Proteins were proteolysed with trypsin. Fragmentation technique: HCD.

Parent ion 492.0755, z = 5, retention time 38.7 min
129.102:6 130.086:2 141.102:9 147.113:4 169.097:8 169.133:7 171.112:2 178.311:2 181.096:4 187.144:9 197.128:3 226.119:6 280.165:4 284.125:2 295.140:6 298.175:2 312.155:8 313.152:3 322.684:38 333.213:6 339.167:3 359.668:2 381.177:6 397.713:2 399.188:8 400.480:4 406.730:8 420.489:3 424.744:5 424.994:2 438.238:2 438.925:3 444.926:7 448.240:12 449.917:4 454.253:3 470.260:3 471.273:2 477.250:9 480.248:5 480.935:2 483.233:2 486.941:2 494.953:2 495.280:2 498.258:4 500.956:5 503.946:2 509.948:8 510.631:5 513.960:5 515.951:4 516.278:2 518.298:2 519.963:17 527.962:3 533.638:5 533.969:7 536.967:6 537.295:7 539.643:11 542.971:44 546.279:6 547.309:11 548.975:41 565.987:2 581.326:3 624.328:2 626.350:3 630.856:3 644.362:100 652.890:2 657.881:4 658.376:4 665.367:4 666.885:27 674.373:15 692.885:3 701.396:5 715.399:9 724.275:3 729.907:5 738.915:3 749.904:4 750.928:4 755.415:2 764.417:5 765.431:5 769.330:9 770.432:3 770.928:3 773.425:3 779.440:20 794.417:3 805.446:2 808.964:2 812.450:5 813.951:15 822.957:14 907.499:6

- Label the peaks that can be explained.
  * 147.113 = y1 +K
* 333.213 = y3 +SV
* 448.240 = y4 +D
* 547.309 = y5 +V
* 644.362 = y6 +P
* 322.684 = y6^2
* 715.399 = y7 +A
* 812.450 = y8 +P
* 406.730 = y8^2
* 665.367 = b6
* 794.417 = b7 +E
* 397.713 = b7^2
* 907.499 = b8 +I
* 454.253 = b8^2
* 518.298 = b9^2 +K
* 666.885 = b12^2 +PTV
* 444.926 = b12^3
* 750.928 = b14^2 +PA
* 500.956 = b14^3
* 779.440 = b15^2 +G
* 519.963 = b15^3
* 822.957 = b16^2 +S
* 548.975 = b16^3
* 581.326 = b17^3 +P
* 129.102 = y1-H2O
* 130.086 = y1-NH3
* 626.350 = y6-H2O
* 657.881 = b12-H2O^2
* 658.376 = b12-NH3^2
* 770.432 = b15-H2O^2
* 770.928 = b15-NH3^2
* 813.951 = b16-H2O^2
* 141.102 = int. PA-CO
* 169.097 = int. PA
* 169.133 = int. VP-CO
* 197.128 = int. VP
* 226.119 = int. PAG
* 280.165 = int. PTV-H2O
* 284.125 = int. PGE
* 298.175 = int. PTV
* 312.155 = int. PVD
* 313.152 = int. PAGS
* 399.188 = int. PVDS
* 480.248 = int. PAPVD
* 498.258 = int. PVDSV

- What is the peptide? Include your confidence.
  KPRPGEEIKPTVPAGSPAPVDSVK
Assignment confidence: almost certain, 99%

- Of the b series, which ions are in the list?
  b6, b7, b8, b9, b12, b14, b15, b16 and b17.

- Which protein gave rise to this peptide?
  BY PROTMAP: gi|472586101|gb|EMS23643.1| Mpe1-like protein [Rhodosporidium toruloides NP11] gi|647395494|emb|CDR36949.1| RHTO0S02e08944g1_1 [Rhodosporidium toruloides] (FGENESH: predicted gene_1.179, A0A0K3C655, Rhodotorula toruloides), residues 480 to 503.

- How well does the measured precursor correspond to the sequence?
  The theoretical value, m/z 492.0760, yields a relative error of -1.0 ppm.

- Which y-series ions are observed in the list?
  y1, y3, y4, y5, y6, y7 and y8.